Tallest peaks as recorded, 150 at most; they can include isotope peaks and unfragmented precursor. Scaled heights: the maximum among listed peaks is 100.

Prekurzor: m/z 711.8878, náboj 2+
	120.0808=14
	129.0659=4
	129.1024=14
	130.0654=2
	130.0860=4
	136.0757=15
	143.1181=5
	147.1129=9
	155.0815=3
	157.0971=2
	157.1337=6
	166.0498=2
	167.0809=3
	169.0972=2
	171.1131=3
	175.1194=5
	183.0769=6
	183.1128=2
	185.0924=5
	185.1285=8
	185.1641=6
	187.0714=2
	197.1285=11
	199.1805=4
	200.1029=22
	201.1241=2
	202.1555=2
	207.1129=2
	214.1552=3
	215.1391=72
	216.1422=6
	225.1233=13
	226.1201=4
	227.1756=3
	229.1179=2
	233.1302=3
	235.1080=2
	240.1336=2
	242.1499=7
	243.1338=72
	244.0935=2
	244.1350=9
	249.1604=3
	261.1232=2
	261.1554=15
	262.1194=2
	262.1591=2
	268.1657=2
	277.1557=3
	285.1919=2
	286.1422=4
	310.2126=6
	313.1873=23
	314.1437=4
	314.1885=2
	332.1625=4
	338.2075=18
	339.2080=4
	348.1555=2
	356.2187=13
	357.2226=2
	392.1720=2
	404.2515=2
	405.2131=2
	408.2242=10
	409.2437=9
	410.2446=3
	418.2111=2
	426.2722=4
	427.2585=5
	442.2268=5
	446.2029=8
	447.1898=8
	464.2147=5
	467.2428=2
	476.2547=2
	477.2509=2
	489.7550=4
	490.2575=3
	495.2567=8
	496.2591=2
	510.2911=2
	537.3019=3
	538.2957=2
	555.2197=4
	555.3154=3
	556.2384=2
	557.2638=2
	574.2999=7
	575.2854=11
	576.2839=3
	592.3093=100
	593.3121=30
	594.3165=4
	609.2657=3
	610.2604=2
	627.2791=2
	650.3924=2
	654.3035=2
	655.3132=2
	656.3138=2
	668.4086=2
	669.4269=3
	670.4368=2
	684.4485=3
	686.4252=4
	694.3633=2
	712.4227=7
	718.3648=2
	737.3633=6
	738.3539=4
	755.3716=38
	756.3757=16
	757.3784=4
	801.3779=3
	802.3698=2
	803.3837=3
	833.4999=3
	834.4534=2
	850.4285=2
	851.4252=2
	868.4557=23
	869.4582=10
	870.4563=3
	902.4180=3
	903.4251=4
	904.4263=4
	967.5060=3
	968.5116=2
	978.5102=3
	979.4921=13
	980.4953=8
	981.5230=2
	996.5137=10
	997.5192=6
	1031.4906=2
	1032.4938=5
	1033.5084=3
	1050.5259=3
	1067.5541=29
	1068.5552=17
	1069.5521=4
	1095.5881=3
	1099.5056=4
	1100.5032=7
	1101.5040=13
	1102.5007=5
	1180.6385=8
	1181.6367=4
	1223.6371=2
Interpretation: ELIAQLYPSFNK
Certainty: 99%
Runners-up: none
Modifications: none; Formula: C67H103N15O19; Calculated monoisotopic mass: 1421.7555 Da; Mass error: +3.9 ppm; Share of listed intensity explained: 77%; Protein match: Photosystem I P700 apoprotein A1 (psaA, J7QD47); Location: 173-184; Observed mass: 1421.761 Da
Ions assigned: 120.08 = immonium F, 129.10 = y1-18, 130.09 = y1-17, 136.08 = immonium Y, 147.11 = y1, 157.10 = int. PS-28, 157.13 = int. IA-28, 167.08 = int. PS-18, 185.09 = int. PS, 185.13 = int. IA, 199.18 = int. LI-28, 200.10 = int. AQ, 207.11 = int. SF-28, 214.16 = int. QL-28, 215.14 = a2, 216.14 = a2 iso1, 225.12 = b2-18, 227.18 = int. LI, 233.13 = int. YP-28, 235.11 = int. SF, 242.15 = int. QL, 243.13 = b2, 244.14 = b2 iso1, 249.16 = int. LY-28, 261.12 = int. YP, 261.16 = y2, 262.12 = int. FN, 262.16 = y2 iso1, 277.16 = int. LY, 313.19 = int. IAQ, 314.19 = int. IAQ iso1, 332.16 = int. PSF, 338.21 = b3-18, 339.21 = b3-18 iso1, 348.16 = int. YPS, 356.22 = b3, 357.22 = b3 iso1, 405.21 = int. QLY, 408.22 = y3, 409.24 = b4-18, 410.24 = b4-18 iso1, 426.27 = int. LIAQ, 427.26 = b4, 446.20 = int. PSFN, 477.25 = y4-18, 489.76 = y8-18^2, 490.26 = y8-18^2 iso1, 495.26 = y4, 496.26 = y4 iso1, 537.30 = b5-18, 555.32 = b5, 574.30 = y5-18, 575.29 = y5-17, 576.28 = y5-17 iso1, 592.31 = y5, 593.31 = y5 iso1, 594.32 = y5 iso2, 650.39 = b6-18, 737.36 = y6-18, 755.37 = y6, 756.38 = y6 iso1, 757.38 = y6 iso2, 868.46 = y7, 869.46 = y7 iso1, 870.46 = y7 iso2, 978.51 = y8-18, 979.49 = y8-17, 980.50 = y8-17 iso1, 996.51 = y8, 997.52 = y8 iso1, 1050.53 = y9-17, 1067.55 = y9, 1068.56 = y9 iso1, 1069.55 = y9 iso2, 1180.64 = y10, 1181.64 = y10 iso1

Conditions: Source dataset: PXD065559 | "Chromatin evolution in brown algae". Experimental condition: organism: Undaria pinnatifida; medium: Provasoli enriched seawater; extract: acid-extracted histones, in-gel trypsin digest; method: Orbitrap Astral, data-dependent acquisition. Proteolysis: trypsin. Fragmentation | HCD.